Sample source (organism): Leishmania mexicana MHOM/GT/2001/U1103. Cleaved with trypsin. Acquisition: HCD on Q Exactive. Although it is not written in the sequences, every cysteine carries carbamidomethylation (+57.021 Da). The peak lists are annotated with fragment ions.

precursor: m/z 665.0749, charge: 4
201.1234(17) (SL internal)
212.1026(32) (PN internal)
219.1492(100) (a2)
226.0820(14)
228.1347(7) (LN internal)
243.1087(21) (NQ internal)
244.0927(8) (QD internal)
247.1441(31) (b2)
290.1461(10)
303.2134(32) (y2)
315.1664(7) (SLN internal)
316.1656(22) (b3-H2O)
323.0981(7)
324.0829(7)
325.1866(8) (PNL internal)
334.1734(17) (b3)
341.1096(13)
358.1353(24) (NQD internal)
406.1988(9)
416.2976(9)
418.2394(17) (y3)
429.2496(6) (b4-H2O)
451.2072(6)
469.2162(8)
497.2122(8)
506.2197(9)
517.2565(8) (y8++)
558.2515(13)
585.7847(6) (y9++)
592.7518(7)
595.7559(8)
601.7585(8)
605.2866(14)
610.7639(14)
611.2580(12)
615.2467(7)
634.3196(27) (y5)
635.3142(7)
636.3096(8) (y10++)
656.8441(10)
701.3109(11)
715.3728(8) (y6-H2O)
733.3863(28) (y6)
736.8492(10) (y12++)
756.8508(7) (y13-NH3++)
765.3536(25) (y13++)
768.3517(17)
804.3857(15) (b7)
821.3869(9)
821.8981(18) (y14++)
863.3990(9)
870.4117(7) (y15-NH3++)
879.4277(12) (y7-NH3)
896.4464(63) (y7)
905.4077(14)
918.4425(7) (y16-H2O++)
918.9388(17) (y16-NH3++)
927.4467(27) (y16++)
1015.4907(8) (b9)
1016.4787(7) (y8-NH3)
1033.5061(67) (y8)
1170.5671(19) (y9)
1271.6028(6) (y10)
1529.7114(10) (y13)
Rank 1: FVSLNQDPNLGSNTHHYVSEDRK
Confidence: 99%
Theoretical neutral mass: 2656.2630 Da; Error: +2.8 ppm; Intensity explained: 75%; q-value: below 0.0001; Organism: Leishmania mexicana; Residues whose order the peaks leave open: F1-V2, L4-D7, P8-N9, S12-N13, S19-E20, R22-K23